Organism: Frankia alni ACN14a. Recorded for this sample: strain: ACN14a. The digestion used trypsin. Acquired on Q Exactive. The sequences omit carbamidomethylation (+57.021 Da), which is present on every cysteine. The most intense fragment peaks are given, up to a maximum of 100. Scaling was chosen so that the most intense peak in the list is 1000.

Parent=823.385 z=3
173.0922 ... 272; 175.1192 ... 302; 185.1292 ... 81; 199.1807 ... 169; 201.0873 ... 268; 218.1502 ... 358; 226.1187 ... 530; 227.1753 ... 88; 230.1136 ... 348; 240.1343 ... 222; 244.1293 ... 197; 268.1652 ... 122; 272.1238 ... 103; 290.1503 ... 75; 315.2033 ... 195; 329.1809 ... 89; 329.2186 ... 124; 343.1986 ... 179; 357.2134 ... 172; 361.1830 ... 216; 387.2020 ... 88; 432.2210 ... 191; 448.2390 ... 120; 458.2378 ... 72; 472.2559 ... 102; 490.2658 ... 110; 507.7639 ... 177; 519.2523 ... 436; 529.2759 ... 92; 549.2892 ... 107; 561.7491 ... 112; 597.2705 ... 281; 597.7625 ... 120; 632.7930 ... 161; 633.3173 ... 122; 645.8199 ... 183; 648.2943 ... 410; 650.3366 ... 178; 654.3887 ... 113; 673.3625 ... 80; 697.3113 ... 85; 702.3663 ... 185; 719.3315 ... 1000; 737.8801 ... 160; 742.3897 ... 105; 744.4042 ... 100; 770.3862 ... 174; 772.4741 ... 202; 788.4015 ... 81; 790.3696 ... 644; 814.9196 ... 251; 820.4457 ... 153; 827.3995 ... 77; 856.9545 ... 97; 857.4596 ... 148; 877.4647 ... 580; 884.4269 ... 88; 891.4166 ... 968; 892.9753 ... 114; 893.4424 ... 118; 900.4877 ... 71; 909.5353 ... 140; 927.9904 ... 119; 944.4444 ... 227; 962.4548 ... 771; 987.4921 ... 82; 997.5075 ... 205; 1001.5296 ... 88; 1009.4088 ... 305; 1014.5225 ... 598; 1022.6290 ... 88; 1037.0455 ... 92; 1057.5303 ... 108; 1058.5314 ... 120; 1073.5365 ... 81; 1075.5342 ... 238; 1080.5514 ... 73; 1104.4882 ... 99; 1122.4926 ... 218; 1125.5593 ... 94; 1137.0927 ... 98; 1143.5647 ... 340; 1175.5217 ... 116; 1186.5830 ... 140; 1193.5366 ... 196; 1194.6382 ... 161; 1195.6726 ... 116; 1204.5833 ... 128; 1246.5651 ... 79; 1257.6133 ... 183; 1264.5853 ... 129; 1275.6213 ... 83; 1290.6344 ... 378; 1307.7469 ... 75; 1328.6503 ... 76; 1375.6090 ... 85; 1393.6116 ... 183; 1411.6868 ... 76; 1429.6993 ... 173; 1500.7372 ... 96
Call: TAGLFSSDDDLAAELATAAESAGER
Confidence in the match: 0.99
Alternative assignments: n/a
PTMs: none
Elemental formula: C102H162N28O43
Calculated mass: 2467.1351 Da
Bond coverage: 18 of 24
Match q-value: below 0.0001
Protein match: Probable cytosol aminopeptidase (pepA, Q0RCV5)
Taxon: Frankia alni
Neutral mass: 2467.133 Da
Fragment annotation: 173.0922 [b2] | 175.1192 [y1] | 185.1292 [int. LA] | 201.0873 [int. AE] | 226.1187 [int. ATA-H2O] | 230.1136 [b3] | 244.1293 [int. ATA] | 272.1238 [int. AAE] | 315.2033 [a4] | 343.1986 [b4] | 357.2134 [int. LATA] | 361.1830 [y3] | 432.2210 [y4] | 472.2559 [b5-H2O] | 490.2658 [b5] | 519.2523 [y5] | 648.2943 [y6] | 719.3315 [y7] | 790.3696 [y8] | 891.4166 [y9] | 944.4444 [y10-H2O] | 962.4548 [y10] | 1009.4088 [b10] | 1057.5303 [y11-H2O] | 1058.5314 [y11-H2O isotope] | 1075.5342 [y11] | 1104.4882 [b11-H2O] | 1122.4926 [b11] | 1175.5217 [b12-H2O] | 1193.5366 [b12] | 1204.5833 [y12] | 1246.5651 [b13-H2O] | 1257.6133 [y13-H2O] | 1275.6213 [y13] | 1328.6503 [y14-H2O] | 1375.6090 [b14-H2O] | 1393.6116 [b14]